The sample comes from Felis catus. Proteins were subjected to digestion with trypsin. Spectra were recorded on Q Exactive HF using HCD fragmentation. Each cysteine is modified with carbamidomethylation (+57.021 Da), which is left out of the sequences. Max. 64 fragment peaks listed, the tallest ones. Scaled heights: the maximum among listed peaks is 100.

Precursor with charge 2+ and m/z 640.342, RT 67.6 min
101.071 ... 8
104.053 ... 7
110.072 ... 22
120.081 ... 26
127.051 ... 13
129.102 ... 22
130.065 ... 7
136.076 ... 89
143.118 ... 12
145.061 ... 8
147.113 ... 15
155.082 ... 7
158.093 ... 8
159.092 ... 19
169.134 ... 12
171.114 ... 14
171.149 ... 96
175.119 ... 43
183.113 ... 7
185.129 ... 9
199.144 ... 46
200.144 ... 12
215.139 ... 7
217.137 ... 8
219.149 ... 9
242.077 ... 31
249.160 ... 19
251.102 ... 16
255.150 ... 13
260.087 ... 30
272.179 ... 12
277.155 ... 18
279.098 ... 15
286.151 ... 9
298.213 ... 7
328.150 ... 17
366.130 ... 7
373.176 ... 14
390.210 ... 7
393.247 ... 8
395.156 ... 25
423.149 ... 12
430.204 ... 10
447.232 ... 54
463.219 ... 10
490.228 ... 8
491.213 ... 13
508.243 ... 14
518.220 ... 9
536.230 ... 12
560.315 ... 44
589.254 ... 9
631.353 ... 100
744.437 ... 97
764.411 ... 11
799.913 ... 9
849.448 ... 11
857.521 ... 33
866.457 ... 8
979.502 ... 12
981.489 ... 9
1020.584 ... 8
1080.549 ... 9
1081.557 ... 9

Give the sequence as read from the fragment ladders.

The precursor has m/z 640.342 and charge 2+, which gives a neutral mass of 1278.669 Da.

Beginning at water plus a proton (19.018), read the y ions from the C-terminus:
y1 175.119: +156.101 = R
y3 390.210: +215.091 = a mass that would fit N + T, or Q + S
y4 447.232: +57.022 = G
y5 560.315: +113.083 = L/I
y6 631.353: +71.038 = A
y7 744.437: +113.084 = L/I
y8 857.521: +113.084 = L/I
y9 1020.584: +163.063 = Y
Intact peptide (MH+) less the final y ion: 259.09 = a mass that would fit C(+57.02) + V, or M + Q

The b ladder begins at 1.007 (a proton) and is read from the N-terminus:
b2 145.061: +144.054 = a mass that would fit G + S
b3 260.087: +115.026 = D
b4 423.149: +163.062 = Y
b5 536.230: +113.081 = L/I

What the steps support is [144.054 Da]DYLLALG[215.091 Da]R; they leave the rest open. Read L as L or I.

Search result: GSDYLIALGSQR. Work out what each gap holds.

The gap of 144.054 is GS, calculated 144.053.
The gap of 215.091 is SQ, calculated 215.091.
The whole peptide comes to 1278.657 Da, against 1278.669 measured.

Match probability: 99%
Fragment ions:
101.071: immonium Q
127.051: b2-18
136.076: immonium Y
143.118: int. LG-28
145.061: b2
158.093: y1-17
171.114: int. LG
175.119: y1
185.129: int. IA
242.077: b3-18
249.160: int. YL-28
251.102: int. DY-28
260.087: b3
277.155: int. YL
279.098: int. DY
286.151: y2-17
298.213: int. LIA
366.130: int. SDY
390.210: y3
395.156: a4
423.149: b4
430.204: y4-17
447.232: y4
508.243: a5
518.220: b5-18
536.230: b5
560.315: y5
631.353: y6
744.437: y7
857.521: y8
1020.584: y9